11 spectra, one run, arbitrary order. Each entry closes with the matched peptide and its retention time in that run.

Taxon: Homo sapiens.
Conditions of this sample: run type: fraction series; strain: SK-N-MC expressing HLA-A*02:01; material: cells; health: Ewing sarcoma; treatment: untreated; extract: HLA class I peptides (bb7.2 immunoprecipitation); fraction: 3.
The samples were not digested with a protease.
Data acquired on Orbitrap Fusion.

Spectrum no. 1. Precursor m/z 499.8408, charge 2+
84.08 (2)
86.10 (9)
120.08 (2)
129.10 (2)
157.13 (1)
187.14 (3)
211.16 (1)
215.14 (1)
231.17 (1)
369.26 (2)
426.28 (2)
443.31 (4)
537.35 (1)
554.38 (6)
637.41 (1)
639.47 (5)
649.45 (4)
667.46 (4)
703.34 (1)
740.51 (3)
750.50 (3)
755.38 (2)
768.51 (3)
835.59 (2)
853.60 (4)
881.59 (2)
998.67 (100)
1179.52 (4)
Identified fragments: immonium K-NH3 84.08, immonium L/I 86.10, y2 231.17, b3 369.26, b4 426.28, b5-NH3 537.35, b5 554.38, a6 639.47, b6-H2O 649.45, b6 667.46, a7 740.51, b7-H2O 750.50, b7 768.51, a8 853.60, b8 881.59, precursor 998.67
Proposed sequence: RVLGKITLV (confident)
RT: 59.1 min

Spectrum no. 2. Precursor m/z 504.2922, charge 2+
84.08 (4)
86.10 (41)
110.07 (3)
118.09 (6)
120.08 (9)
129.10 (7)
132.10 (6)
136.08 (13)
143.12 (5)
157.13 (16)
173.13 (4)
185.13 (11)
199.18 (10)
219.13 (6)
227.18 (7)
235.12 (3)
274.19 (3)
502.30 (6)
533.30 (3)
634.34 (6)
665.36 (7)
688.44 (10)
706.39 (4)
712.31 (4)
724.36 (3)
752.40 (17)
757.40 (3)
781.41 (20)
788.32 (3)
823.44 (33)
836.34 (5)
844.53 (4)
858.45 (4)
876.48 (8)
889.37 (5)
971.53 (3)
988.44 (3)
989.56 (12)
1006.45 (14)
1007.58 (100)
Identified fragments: immonium K-NH3 84.08, immonium L/I 86.10, immonium F 120.08, y1 132.10, a2 199.18, b2 227.18, y5 533.30, y6 634.34, y7 781.41, b8 876.48, precursor 1007.58
Proposed sequence: ILFTGTKDL (confident)
RT: 64.8 min

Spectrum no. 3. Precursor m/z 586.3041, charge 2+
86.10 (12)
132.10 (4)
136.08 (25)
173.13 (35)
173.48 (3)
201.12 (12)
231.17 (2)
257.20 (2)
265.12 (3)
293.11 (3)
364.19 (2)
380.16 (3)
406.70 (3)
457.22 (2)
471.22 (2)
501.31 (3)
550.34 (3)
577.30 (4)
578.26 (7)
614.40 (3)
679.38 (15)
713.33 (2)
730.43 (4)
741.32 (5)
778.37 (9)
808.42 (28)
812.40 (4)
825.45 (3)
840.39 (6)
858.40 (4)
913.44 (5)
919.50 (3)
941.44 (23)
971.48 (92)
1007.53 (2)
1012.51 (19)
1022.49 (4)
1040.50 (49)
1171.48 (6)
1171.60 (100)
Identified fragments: immonium L/I 86.10, y1 132.10, immonium Y 136.08, a2 173.13, b2 201.12, y2 231.17, internal-YE-CO 265.12, internal-YE 293.11, b3 364.19, b7²⁺ 471.22, y4 550.34, precursor-H2O²⁺ 577.30, internal-YEER 578.26, y5 679.38, b6 778.37, y6 808.42, a7 913.44, b7 941.44, y7 971.48, a8 1012.51, b8-H2O 1022.49, b8 1040.50, precursor 1171.60
Proposed sequence: SLYEERYVL (confident)
RT: 66.4 min

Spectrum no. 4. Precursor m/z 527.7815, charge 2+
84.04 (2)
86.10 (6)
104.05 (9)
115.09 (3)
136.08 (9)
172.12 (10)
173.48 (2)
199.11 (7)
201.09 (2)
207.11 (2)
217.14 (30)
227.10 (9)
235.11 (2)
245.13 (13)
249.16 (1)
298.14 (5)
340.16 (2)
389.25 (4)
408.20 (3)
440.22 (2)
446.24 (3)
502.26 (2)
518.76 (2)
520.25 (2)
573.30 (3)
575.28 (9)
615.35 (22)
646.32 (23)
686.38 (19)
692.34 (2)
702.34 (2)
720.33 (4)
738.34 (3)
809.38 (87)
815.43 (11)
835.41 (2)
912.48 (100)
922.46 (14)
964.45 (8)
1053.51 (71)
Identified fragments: immonium E-H2O 84.04, immonium L/I 86.10, a2 115.09, internal-APE 298.14, y3 389.25, b5 440.22, y5 615.35, y6 686.38, y7 815.43, y8 912.48
Proposed sequence: AAPEAPETRL (confident)
Probably co-isolated: MLYAERAEA [z=2] - b2 245.13, b3 408.20, y4 446.24, y5 575.28, y6 646.32, y7 809.38, b7 835.41, y8 922.46, b8 964.45
RT: 38.0 min

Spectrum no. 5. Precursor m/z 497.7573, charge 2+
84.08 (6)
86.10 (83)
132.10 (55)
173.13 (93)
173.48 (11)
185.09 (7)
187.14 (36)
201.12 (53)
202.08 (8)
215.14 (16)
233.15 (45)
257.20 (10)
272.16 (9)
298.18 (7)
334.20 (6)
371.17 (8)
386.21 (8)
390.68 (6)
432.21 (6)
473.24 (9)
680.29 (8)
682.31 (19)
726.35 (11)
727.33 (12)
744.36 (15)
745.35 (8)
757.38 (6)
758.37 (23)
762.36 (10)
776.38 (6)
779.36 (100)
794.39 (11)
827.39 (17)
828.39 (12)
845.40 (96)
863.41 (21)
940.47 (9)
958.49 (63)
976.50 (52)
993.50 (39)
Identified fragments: immonium L/I 86.10, y1 132.10, a2 173.13, b2 201.12, internal-NS 202.08, y2-H2O 215.14, y2 233.15, b3 272.16, y3 334.20, b4 386.21, b5 473.24, b8-H2O 744.36, b8 762.36, y8-H2O 776.38, y8 794.39, b9-H2O 845.40, b9 863.41
Proposed sequence: SLANSSTTTL (confident)
RT: 48.5 min

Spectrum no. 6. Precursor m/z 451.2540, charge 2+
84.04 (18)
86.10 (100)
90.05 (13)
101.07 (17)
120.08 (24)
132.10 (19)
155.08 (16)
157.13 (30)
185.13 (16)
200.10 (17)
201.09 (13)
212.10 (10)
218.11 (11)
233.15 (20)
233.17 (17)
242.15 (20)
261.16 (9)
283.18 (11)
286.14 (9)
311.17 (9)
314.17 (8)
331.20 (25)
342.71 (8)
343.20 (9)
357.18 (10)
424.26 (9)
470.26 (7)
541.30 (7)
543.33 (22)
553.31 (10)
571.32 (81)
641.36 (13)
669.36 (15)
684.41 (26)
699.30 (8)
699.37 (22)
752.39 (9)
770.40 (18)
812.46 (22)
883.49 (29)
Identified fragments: immonium Q-NH3 84.04, immonium L/I 86.10, immonium Q 101.07, y1 132.10, a2 157.13, b2 185.13, internal-AQ 200.10, y2 233.15, b3 242.15, internal-LGD 286.14, y3-H2O 343.20, b4 357.18, b5 470.26, b6 541.30, a7 641.36, b7 669.36, y7-H2O 699.37, b8-H2O 752.39, b8 770.40
Proposed sequence: ALGDLAQTL (confident)
RT: 81.6 min

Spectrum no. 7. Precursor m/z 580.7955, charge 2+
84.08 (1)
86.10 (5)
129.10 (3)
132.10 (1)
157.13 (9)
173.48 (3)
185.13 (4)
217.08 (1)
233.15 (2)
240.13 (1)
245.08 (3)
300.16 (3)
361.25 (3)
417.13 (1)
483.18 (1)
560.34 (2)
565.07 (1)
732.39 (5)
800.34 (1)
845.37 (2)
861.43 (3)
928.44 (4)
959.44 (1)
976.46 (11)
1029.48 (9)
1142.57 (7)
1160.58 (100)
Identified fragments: immonium K-NH3 84.08, immonium L/I 86.10, y1 132.10, a2 157.13, b2 185.13, y2 233.15, b3 300.16, y3 361.25, internal-DEGD 417.13, y5 560.34, y7 732.39, b8 800.34, y8 861.43, b9 928.44, y9-NH3 959.44, y9 976.46, b10 1029.48, precursor 1160.58
Proposed sequence: ALDEGDAQKTL (confident)
RT: 39.2 min

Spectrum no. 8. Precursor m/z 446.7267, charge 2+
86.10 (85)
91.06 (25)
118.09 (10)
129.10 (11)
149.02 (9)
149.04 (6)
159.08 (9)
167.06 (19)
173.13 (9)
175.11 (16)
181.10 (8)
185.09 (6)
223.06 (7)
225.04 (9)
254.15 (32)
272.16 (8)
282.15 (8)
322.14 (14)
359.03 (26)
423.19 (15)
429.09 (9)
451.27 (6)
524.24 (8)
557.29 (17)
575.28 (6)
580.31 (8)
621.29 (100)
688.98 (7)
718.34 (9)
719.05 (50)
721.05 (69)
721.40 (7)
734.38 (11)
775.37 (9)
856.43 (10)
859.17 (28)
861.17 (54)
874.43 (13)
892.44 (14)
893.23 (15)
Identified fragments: immonium L/I 86.10, y1 118.09, b2 159.08, y2 175.11, b3-H2O 254.15, b3 272.16, y3 322.14, y4 423.19, y5 524.24, y6-CH4SO 557.29, y6 621.29, b7 718.34, y7 734.38, b8 775.37, precursor 892.44
Proposed sequence: ASLPTTM[Oxidation]GV (confident)
RT: 50.8 min

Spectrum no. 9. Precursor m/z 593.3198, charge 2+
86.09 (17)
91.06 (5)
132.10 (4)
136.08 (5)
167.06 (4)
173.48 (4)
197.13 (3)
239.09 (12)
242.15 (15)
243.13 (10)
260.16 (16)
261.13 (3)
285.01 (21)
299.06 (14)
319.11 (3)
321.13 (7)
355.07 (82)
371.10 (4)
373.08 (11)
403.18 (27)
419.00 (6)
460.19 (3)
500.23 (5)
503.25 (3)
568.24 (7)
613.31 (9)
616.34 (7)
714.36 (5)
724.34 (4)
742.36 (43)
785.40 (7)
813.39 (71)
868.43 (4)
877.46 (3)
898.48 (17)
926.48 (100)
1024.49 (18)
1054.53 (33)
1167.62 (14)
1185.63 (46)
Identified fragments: immonium L/I 86.09, y1 132.10, y2-H2O 242.15, y2-NH3 243.13, y2 260.16, b3 403.18, b4 500.23, b5 613.31, a6 714.36, b6-H2O 724.34, b6 742.36, a7 785.40, b7 813.39, y8 898.48, b8 926.48, b9 1054.53, precursor 1185.63
Proposed sequence: RMDPLEAIQL (confident)
RT: 87.0 min

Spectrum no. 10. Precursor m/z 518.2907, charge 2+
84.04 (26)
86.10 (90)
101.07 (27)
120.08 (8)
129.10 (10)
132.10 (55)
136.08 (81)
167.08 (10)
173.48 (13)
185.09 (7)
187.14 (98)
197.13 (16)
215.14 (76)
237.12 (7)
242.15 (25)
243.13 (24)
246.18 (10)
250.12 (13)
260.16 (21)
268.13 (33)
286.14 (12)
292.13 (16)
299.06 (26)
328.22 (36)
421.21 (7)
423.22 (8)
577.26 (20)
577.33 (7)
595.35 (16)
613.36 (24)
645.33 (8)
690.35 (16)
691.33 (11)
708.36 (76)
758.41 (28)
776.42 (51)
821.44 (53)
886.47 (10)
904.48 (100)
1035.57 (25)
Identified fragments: immonium Q-NH3 84.04, immonium L/I 86.10, immonium Q 101.07, y1 132.10, immonium Y 136.08, internal-PS-H2O 167.08, internal-PS 185.09, a2 187.14, b2-H2O 197.13, b2 215.14, y2-H2O 242.15, y2-NH3 243.13, y2 260.16, internal-PST-H2O 268.13, internal-PST 286.14, internal-YQ 292.13, b3 328.22, y3 423.22, internal-PSTYQ 577.26, b6-H2O 595.35, b6 613.36, y6-H2O 690.35, y6-NH3 691.33, y6 708.36, b7-H2O 758.41, b7 776.42, y7 821.44, b8-H2O 886.47, b8 904.48, precursor 1035.57
Proposed sequence: TILPSTYQI (confident)
RT: 81.9 min

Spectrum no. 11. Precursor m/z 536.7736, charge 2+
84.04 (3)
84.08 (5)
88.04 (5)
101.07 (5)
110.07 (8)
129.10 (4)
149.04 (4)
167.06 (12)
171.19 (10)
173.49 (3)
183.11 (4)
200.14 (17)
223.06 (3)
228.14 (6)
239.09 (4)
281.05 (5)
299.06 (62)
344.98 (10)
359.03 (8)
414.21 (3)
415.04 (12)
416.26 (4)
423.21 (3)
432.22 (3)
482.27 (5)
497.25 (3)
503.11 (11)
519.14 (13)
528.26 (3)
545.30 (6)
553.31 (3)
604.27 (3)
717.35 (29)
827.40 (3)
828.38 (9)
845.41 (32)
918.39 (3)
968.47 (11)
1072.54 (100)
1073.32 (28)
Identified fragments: immonium E-H2O 84.04, immonium D 88.04, immonium Q 101.07, a2 200.14, b2 228.14, y7-H2O²⁺ 414.21, y3 416.26, y7²⁺ 423.21, precursor-NH3²⁺ 528.26, y4 545.30, y6 717.35, y7-H2O 827.40, y7-NH3 828.38, y7 845.41, precursor 1072.54
Proposed sequence: NLQGDEQRL (confident)
RT: 34.9 min